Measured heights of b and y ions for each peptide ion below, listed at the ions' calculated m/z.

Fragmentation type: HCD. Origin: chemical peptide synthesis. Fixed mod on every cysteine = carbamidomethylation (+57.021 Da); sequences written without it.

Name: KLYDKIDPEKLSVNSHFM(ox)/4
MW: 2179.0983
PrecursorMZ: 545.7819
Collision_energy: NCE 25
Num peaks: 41
166.053 18 y1
242.186 3 b2
313.122 14 y2
324.689 1 b5(2+)
375.666 1 y6(2+)
381.231 7 b6(2+)
405.250 1 b3
419.182 1 y7(2+)
435.548 15 y11(3+)
438.745 79 b7(2+)
448.590 3 b11(3+)
450.181 1 y3
473.891 2 y12(3+)
475.724 2 y8(2+)
477.601 2 b12(3+)
510.624 4 b13(3+)
511.585 2 y13(3+)
520.277 6 b4
539.771 4 y9(2+)
551.793 3 b9(2+)
554.284 7 y14(3+)
592.626 2 y15(3+)
604.292 2 y10(2+)
615.840 5 b10(2+)
623.335 14 b16(3+)
646.980 33 y16(3+)
648.372 10 b5
651.255 12 y5
652.819 100 y11(2+)
672.358 11 b17(3+)
684.675 43 y17(3+)
710.332 20 y12(2+)
750.324 4 y6
761.456 1 b6
766.874 2 y13(2+)
837.356 7 y7
865.970 1 b15(2+)
876.483 3 b7
888.435 1 y15(2+)
950.440 2 y8
1102.578 1 b9

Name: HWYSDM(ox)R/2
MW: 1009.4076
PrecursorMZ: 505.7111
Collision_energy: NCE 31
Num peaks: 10
175.119 7 y1
322.154 85 y2
324.146 100 b2
437.181 6 y3
437.182 6 y6(2+)
487.209 10 b3
524.213 16 y4
687.277 89 y5
689.268 56 b5
873.356 65 y6

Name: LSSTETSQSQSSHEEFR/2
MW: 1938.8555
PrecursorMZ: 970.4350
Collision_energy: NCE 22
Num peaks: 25
175.119 37 y1
322.187 58 y2
451.230 27 y3
580.273 46 y4
711.816 52 y12(2+)
717.331 35 y5
776.337 24 y13(2+)
804.363 48 y6
826.861 36 y14(2+)
834.384 19 b8
870.377 82 y15(2+)
891.396 76 y7
913.893 37 y16(2+)
921.416 18 b9
1019.454 39 y8
1049.475 36 b10
1106.486 100 y9
1234.545 33 y10
1321.577 68 y11
1360.598 19 b13
1422.624 53 y12
1489.640 26 b14
1551.667 21 y13
1618.683 31 b15
1765.751 23 b16

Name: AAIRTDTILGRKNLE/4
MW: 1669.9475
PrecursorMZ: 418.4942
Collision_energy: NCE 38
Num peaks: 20
143.081 27 b2
148.060 44 y1
261.145 13 y2
358.706 6 y6(2+)
415.248 15 y7(2+)
471.790 4 y8(2+)
472.604 2 y12(3+)
503.282 10 y4
510.298 7 y13(3+)
513.314 5 b5
522.314 6 y9(2+)
533.977 4 y14(3+)
628.341 13 b6
630.351 16 y11(2+)
648.891 3 b12(2+)
708.402 3 y12(2+)
716.405 94 y6
729.389 6 b7
829.489 100 y7
942.573 7 y8

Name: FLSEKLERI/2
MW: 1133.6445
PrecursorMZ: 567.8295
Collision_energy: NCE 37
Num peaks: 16
132.102 2 y1
261.160 16 b2
288.203 10 y2
329.716 8 y5(2+)
348.192 4 b3
394.237 2 y6(2+)
417.246 17 y3
437.753 22 y7(2+)
494.295 9 y8(2+)
502.282 3 b8(2+)
530.330 28 y4
658.425 32 y5
787.467 18 y6
847.456 1 b7
874.499 100 y7
987.583 10 y8

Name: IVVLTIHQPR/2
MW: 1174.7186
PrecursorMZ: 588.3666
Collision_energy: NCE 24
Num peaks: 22
175.119 2 y1
213.160 53 b2
272.172 22 y2
312.228 42 b3
325.690 1 y5(2+)
376.214 9 y6(2+)
400.230 23 y3
425.312 10 b4
432.756 30 y7(2+)
482.290 100 y8(2+)
526.360 8 b5
531.825 20 y9(2+)
537.289 44 y4
639.444 3 b6
650.373 25 y5
751.421 60 y6
776.503 11 b7
864.505 43 y7
904.561 12 b8
963.573 49 y8
1001.614 1 b9
1062.642 1 y9

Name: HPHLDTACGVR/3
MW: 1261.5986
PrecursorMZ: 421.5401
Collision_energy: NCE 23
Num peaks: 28
175.119 7 y1
186.593 2 b3(2+)
235.119 17 b2
243.135 6 b4(2+)
246.123 21 y4(2+)
274.187 1 y2
281.642 12 y5(2+)
300.648 59 b5(2+)
331.209 41 y3
332.166 6 y6(2+)
351.172 54 b6(2+)
372.178 18 b3
386.690 28 b7(2+)
389.679 1 y7(2+)
446.221 3 y8(2+)
466.706 6 b8(2+)
485.262 4 b4
491.239 100 y4
495.217 2 b9(2+)
514.751 10 y9(2+)
562.277 34 y5
563.277 44 y10(2+)
600.289 7 b5
663.324 30 y6
701.337 11 b6
772.374 12 b7
778.351 19 y7
891.435 4 y8

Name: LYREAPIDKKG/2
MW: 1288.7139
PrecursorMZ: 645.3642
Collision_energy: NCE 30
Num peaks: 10
204.134 54 y2
332.229 42 y3
365.698 4 b6(2+)
433.256 6 b3
562.298 6 b4
607.848 94 b10(2+)
633.336 20 b5
843.472 30 b7
958.499 100 b8
1086.594 54 b9

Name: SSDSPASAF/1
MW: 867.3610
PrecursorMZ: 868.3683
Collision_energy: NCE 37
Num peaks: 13
166.086 65 y1
175.071 68 b2
237.123 30 y2
290.098 100 b3
324.155 22 y3
377.130 82 b4
395.193 7 y4
474.183 17 b5
492.245 66 y5
545.220 22 b6
579.277 3 y6
632.252 6 b7
703.289 5 b8

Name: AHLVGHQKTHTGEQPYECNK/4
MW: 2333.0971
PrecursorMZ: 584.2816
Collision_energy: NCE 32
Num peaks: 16
147.113 7 y1
209.103 75 b2
322.187 33 b3
405.676 55 y6(2+)
421.186 13 y3
421.256 8 b4
466.241 30 b13(3+)
508.927 55 b14(3+)
550.229 23 y4
555.302 7 b10(2+)
615.336 9 b6
698.858 26 b13(2+)
709.341 12 y18(3+)
713.292 31 y5
762.887 30 b14(2+)
810.345 100 y6